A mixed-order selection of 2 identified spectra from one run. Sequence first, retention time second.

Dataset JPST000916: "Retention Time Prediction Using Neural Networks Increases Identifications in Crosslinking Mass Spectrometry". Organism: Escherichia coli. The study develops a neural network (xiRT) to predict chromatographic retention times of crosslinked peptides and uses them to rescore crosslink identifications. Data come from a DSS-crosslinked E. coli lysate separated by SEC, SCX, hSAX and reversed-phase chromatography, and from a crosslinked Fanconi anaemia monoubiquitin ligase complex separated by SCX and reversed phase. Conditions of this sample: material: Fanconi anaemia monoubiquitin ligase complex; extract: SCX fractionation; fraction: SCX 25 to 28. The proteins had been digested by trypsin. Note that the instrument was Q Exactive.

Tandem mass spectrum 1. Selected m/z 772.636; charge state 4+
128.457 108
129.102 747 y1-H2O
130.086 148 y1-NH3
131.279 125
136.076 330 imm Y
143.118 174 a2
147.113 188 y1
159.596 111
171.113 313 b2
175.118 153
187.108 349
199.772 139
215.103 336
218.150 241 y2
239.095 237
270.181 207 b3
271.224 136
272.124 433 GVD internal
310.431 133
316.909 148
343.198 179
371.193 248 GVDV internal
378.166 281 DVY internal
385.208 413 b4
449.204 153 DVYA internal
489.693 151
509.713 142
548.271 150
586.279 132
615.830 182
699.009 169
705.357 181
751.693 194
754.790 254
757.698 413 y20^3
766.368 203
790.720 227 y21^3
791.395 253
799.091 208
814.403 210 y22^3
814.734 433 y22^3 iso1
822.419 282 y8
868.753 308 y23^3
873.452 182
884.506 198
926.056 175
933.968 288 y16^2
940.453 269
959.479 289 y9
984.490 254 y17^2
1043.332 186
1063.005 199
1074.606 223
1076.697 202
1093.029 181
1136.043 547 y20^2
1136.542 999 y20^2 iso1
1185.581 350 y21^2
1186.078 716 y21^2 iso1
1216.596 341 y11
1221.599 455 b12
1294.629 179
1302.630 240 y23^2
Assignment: LGVDVYAVSTDTHFTHKAWHSSSETIAK
Confidence in the match: 99%
Other contenders: none found
Eluted at 33.1 min

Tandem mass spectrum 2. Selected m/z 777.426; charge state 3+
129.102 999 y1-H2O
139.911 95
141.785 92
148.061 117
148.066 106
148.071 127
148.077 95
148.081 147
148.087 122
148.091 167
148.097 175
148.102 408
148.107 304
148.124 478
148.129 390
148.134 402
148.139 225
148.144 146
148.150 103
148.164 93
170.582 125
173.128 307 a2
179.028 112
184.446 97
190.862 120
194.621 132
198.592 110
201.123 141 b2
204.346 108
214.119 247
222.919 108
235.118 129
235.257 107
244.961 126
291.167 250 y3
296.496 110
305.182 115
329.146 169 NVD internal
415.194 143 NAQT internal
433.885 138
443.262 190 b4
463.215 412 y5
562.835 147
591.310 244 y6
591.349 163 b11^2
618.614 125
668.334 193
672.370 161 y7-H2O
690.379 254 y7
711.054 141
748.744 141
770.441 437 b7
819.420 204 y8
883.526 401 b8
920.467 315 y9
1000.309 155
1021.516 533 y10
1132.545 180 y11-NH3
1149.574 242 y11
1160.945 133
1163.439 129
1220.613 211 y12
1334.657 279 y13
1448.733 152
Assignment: SLKNVDIILNAQTTEVKGDGSK
Confidence in the match: 99%
Other contenders: none found
Eluted at 33.4 min